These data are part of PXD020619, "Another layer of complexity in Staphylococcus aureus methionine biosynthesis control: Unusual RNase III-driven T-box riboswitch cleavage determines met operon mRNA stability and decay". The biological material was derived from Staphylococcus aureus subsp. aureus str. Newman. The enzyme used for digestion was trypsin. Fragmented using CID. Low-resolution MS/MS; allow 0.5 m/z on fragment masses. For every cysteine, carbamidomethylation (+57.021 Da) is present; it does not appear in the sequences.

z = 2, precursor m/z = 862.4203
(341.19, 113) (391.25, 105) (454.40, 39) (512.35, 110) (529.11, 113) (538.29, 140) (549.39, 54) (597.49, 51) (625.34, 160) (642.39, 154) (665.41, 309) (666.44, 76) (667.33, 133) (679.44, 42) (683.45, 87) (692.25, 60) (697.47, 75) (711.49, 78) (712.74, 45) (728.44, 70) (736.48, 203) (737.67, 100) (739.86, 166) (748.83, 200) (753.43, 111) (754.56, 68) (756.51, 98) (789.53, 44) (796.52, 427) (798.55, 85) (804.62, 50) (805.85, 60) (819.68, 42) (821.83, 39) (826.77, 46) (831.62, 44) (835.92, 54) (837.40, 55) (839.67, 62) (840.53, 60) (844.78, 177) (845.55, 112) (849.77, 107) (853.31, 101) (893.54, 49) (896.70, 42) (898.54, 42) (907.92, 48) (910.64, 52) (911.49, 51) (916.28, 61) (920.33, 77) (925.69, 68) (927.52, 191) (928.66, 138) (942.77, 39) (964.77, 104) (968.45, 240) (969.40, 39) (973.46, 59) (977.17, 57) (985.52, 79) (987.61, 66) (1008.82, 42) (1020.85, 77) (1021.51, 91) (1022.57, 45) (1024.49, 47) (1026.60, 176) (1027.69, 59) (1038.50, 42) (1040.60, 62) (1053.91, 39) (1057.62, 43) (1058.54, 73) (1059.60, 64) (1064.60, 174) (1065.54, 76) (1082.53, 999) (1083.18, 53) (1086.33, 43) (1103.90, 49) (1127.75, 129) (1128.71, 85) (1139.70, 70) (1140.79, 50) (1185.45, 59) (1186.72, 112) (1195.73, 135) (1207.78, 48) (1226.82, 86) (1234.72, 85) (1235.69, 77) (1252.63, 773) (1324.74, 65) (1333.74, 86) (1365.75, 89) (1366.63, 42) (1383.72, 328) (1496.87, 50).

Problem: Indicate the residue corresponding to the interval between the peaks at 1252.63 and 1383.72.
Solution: For a gap of 131.09, the match is methionine (M), with residue mass 131.04.

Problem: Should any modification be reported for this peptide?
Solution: No reportable modification.

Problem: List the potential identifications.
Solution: {"LNIMGINTAEEFSER": 0.99}

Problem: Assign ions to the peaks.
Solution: 391.25 is y3+, 538.29 is y4+, 667.33 is y5+, 796.52 is y6+, 968.45 is y8+, 1082.53 is y9+, 1195.73 is y10+, 1252.63 is y11+, 1383.72 is y12+, 1496.87 is y13+, 748.83 is y13++, 341.19 is b3+, 529.11 is b5+, 642.39 is b6+, 756.51 is b7+, 1057.62 is b10+, 1186.72 is b11+, 1333.74 is b12+, 1064.60 is y9-H2O+, 1234.72 is y11-H2O+, 1365.75 is y12-H2O+, 454.40 is b4-H2O+, 512.35 is b5-NH3+, 625.34 is b6-NH3+, 910.64 is b9-H2O+, 1040.60 is b10-NH3+, 853.31 is parent-H2O++, 969.40 is y8+ M+1

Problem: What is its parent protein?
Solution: HPr kinase/phosphorylase (hprK, A6QF68), residues 282 to 296.

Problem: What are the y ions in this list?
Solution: y3, y4, y5, y6, y8, y9, y10, y11, y12 and y13.

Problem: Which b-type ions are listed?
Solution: b3, b5, b6, b7, b10, b11 and b12.

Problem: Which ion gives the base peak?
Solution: m/z 1082.53 is identified as y9+, representing the last 9 residues (NTAEEFSER), charge 1+.